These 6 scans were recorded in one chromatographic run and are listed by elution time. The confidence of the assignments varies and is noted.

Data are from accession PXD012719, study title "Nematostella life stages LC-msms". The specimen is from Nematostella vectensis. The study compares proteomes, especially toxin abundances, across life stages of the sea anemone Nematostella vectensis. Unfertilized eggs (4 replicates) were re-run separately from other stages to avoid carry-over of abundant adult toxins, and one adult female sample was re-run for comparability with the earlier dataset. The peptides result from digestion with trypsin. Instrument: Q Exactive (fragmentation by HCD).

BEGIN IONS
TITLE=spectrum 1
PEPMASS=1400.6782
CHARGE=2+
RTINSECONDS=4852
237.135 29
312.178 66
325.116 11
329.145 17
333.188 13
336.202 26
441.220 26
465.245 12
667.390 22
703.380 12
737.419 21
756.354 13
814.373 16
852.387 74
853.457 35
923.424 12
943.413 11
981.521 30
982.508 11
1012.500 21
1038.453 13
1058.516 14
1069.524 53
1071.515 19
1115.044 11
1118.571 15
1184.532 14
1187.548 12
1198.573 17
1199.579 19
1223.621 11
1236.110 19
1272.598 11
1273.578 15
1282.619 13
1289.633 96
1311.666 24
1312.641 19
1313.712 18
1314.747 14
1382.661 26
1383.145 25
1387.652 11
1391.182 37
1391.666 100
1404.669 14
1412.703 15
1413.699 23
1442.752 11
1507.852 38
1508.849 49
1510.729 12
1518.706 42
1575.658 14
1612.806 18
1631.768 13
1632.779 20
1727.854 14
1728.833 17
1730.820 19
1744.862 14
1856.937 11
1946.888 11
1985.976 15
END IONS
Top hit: VHVEFSDEKDSITLEGPPEQVESAR as its M+2 isotope - 0.99
Chemical formula: C120H188N32O45
Calculated mass: 2797.3406 Da
Explained peaks:
- b2, 237.135
- y3, 333.188
- b3, 336.202
- b4, 465.245
- b7, 814.373
- b8, 943.413
- y9, 1012.500
- y10, 1069.524
- b9, 1071.515
- y11, 1198.573
- y11 isotope, 1199.579
- y23-H2O^2, 1272.598
- b11, 1273.578
- y12, 1311.666
- b24^2, 1312.641
- precursor-NH3^2, 1391.182
- y13, 1412.703
- y13 isotope, 1413.699
- y15, 1612.806
- y16, 1727.854

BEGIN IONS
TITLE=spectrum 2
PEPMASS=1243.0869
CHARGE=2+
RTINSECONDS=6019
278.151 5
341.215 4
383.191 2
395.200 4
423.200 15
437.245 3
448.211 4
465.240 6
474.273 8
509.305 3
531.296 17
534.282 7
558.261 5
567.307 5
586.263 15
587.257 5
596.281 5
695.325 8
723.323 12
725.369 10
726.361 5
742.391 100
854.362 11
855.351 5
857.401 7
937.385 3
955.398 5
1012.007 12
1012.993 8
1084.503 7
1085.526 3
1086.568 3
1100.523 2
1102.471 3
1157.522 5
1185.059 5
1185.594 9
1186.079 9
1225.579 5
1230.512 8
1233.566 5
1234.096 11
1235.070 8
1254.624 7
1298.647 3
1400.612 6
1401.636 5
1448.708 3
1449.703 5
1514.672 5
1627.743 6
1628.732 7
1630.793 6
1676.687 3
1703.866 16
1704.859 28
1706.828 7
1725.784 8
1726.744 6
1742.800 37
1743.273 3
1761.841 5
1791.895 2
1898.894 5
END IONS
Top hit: DGLHYHMTFQGINLDPNGPVMK as its M+1 isotope - 0.60; alternatively DGLHYHMTFQGINLDPN(+0.98)GPVMK - 0.10; alternatively DGLHYHMTFQ(+0.98)GINLDPNGPVMK - 0.05; alternatively DGLHYHMTFQGIN(+0.98)LDPNGPVMK - 0.05
Explained peaks (best match):
- y2, 278.151
- int. INL, 341.215
- a4, 395.200
- b4, 423.200
- int. PNGPV, 465.240
- y4, 474.273
- y5, 531.296
- a5, 558.261
- b5, 586.263
- int. PNGPVM, 596.281
- a6, 695.325
- b6, 723.323
- y7-NH3, 725.369
- y7, 742.391
- b7, 854.362
- y8, 857.401
- b8-H2O, 937.385
- b8, 955.398
- b9, 1102.471
- y21^2, 1185.059
- b10, 1230.512
- precursor-H2O^2, 1233.566
- precursor-NH3^2, 1234.096
- y12, 1254.624
- b12, 1400.612
- b13, 1514.672
- b14, 1627.743
- y15, 1630.793
- b15-NH3, 1725.784
- b15, 1742.800
- y16, 1761.841
- y17, 1898.894

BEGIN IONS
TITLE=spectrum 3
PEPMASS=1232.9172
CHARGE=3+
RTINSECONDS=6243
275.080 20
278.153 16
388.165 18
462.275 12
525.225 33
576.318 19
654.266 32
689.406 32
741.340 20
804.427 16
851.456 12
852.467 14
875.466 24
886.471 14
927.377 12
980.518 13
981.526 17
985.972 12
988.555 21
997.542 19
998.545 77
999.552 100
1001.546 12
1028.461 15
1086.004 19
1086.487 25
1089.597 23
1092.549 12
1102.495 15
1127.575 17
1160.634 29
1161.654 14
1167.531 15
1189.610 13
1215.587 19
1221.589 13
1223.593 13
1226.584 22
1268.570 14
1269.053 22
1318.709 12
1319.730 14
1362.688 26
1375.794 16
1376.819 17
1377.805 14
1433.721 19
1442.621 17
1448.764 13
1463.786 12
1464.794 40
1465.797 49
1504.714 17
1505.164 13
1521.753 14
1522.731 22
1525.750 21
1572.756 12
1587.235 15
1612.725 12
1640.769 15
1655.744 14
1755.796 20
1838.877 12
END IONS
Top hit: C(+57.02)NIHESWTNGKDAVLSKDDYSDATLADINALMK as its M+1 isotope - 0.98
Chemical formula: C157H247N43O56S2
Calculated mass: 3694.7243 Da
Explained peaks:
- b2, 275.080
- y2, 278.153
- b3, 388.165
- y4, 462.275
- b4, 525.225
- y5, 576.318
- b5, 654.266
- y6, 689.406
- y7, 804.427
- y8, 875.466
- b7, 927.377
- y18^2, 985.972
- y9, 988.555
- b19^2, 1086.004
- y10, 1089.597
- y21^2, 1127.575
- y11, 1160.634
- b20^2, 1167.531
- precursor-H2O^3, 1226.584
- b22^2, 1268.570
- y13, 1362.688
- b12, 1442.621
- y28^2, 1521.753
- y14, 1525.750
- b14, 1612.725
- y15, 1640.769
- y16, 1755.796

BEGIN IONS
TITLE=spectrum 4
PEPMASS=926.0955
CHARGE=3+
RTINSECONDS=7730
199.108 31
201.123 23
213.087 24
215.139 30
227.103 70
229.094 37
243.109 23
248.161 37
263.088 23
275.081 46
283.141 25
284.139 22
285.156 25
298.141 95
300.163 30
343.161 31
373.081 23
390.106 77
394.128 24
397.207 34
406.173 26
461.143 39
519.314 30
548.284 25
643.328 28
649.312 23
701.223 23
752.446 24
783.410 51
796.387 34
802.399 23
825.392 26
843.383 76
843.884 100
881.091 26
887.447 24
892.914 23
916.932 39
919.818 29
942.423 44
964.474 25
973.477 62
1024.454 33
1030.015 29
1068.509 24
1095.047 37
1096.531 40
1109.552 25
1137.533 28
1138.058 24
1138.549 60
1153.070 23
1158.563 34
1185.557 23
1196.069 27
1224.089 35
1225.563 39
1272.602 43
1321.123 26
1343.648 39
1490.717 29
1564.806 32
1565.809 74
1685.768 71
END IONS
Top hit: SLPEAVMMMVPEAWQNDHLMSTEK as its M+2 isotope - 0.55
Explained peaks:
- b2, 201.123
- y5^2, 298.141
- y14^2, 843.383
- y14^2 isotope, 843.884
- y15^2, 892.914
- y8-H2O, 942.423
- y14, 1685.768

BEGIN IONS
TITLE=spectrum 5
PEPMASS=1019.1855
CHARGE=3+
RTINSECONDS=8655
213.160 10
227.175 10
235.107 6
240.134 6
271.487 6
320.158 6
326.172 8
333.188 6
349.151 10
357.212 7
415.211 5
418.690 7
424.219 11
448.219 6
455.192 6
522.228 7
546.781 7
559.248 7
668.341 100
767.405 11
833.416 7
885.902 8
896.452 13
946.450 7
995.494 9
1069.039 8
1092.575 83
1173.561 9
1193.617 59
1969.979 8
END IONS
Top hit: VIGSLQAGTC(+57.02)WINSFNITPVEVPFGGYK as its M+1 isotope - 0.85
Chemical formula: C141H212N34O40S
Calculated mass: 3053.5321 Da
Explained peaks:
- b2, 213.160
- int. SF, 235.107
- int. PVE, 326.172
- int. NSF, 349.151
- b4, 357.212
- y4, 424.219
- y10^2, 546.781
- y6, 668.341
- y7, 767.405
- y8, 896.452
- y10, 1092.575
- b11, 1173.561
- y11, 1193.617

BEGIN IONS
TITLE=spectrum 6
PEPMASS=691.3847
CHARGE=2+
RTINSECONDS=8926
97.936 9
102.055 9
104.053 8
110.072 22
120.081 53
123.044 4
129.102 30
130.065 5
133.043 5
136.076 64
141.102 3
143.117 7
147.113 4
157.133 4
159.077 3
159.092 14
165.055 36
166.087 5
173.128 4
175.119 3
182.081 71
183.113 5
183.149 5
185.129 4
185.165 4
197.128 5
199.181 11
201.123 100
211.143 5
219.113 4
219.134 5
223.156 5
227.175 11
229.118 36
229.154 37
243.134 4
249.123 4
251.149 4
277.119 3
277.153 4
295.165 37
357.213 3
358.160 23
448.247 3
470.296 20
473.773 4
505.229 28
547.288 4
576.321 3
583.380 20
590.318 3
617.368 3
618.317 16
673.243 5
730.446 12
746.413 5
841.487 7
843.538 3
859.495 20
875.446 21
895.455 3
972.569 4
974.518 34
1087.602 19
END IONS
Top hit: DIEFLKEVLLY - 0.99
Chemical formula: C67H104N12O19
Calculated mass: 1380.7541 Da
Explained peaks:
- imm E, 102.055
- imm F, 120.081
- imm Y, 136.076
- y1, 182.081
- int. LL-CO, 199.181
- a2, 201.123
- int. LL, 227.175
- b2, 229.118
- int. IE, 243.134
- int. EF-CO, 249.123
- int. EF, 277.119
- y2-H2O, 277.153
- y2, 295.165
- int. KEV, 357.213
- b3, 358.160
- int. LKEV, 470.296
- b4, 505.229
- a5, 590.318
- b5, 618.317
- b6, 746.413
- b7, 875.446
- b8, 974.518
- b9, 1087.602